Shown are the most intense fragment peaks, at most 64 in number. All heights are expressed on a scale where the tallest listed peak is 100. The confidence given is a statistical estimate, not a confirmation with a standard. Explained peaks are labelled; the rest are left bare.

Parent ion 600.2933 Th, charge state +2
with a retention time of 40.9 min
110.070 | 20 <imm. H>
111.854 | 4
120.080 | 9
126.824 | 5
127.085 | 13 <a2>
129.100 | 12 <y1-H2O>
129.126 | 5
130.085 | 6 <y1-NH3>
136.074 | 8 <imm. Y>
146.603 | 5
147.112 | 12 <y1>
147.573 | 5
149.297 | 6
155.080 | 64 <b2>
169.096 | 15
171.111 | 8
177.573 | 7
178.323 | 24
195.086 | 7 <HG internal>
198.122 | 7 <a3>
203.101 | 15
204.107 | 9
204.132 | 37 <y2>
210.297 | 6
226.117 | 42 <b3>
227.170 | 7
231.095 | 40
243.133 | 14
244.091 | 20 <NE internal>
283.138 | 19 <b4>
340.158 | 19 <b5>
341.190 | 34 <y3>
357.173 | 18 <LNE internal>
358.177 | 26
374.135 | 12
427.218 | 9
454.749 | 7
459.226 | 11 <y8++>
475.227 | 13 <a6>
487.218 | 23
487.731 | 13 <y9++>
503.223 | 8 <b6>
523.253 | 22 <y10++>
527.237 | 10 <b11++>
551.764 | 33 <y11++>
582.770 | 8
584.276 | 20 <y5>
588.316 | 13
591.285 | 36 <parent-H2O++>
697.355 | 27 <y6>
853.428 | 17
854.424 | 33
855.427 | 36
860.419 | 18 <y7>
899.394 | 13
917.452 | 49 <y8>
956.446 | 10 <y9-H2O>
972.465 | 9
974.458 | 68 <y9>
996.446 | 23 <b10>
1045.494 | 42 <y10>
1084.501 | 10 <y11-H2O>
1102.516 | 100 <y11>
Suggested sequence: PGAGGYLNEHGK (confident, 99%)
Chemical formula: C52H78N16O17 | Monoisotopic mass: 1198.5731 Da | Precursor mass error: -0.9 ppm | Stretches of unproven order: N8-E9

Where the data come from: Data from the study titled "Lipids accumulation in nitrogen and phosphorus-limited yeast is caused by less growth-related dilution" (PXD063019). Organisms in this study: Yarrowia lipolytica and Rhodotorula toruloides. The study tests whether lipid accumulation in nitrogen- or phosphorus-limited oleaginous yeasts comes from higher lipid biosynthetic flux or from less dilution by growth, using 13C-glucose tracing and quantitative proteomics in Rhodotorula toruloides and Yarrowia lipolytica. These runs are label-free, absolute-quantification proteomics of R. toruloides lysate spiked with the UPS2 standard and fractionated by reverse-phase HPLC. Protease used: trypsin. Precursors were fragmented using HCD.